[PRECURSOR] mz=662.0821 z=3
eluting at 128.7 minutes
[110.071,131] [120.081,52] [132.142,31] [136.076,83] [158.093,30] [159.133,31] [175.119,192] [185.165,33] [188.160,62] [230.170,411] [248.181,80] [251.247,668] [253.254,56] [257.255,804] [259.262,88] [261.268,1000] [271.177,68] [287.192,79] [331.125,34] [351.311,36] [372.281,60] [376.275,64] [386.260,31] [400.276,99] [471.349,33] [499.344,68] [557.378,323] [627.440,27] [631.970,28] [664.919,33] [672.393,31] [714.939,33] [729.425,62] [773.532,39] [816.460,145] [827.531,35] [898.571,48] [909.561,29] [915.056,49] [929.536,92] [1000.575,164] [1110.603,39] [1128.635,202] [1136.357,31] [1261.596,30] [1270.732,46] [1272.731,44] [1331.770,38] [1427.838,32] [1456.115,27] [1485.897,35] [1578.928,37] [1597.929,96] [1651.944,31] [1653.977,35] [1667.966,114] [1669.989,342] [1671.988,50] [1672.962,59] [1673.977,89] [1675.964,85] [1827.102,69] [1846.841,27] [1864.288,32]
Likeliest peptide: [TMT6plex]-GIVK[TMT6plex]QALSGDAVVIR (0.99)
Modified residues: a TMT 6/10/11-plex tag on the N-terminus and a TMT 6/10/11-plex tag on K4
Formula: C83[13C]8H160N22[15N]2O24
Monoisotopic mass: 1983.2246 Da
Backbone bonds with an ion: 10 of 14
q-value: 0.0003
Protein: Staphylococcal nuclease domain-containing protein 1 (MGAL_10B092222A, A0A8B6CGD1)
Protein positions: 73-87
Ions assigned: 230.170 is tag ion | 557.378 is y5+ | 1128.635 is y11+ | 175.119 is y1+ | 1000.575 is y10+ | 816.460 is y8+ | 400.276 is b2+ | 929.536 is y9+ | 287.192 is b1+ | 271.177 is y2-NH3+ | 499.344 is b3+ | 729.425 is y7+ | 372.281 is a2+ | 1485.897 is y12+ | 331.125 is int(SGDA) | 471.349 is a3+ | 158.093 is y1-NH3+

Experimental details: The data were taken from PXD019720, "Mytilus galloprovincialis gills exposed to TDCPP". Sample source (organism): Mytilus galloprovincialis. Experimental condition: run type: fraction series; material: gills; mixed conditions: control, solvent control (acetone) and TDCPP 10 µg/L at 7 and 28 days; extract: high pH reversed-phase peptide fraction; fraction: fraction 8. The proteins had been digested by trypsin. Measurements were performed with LTQ Orbitrap Elite as the instrument.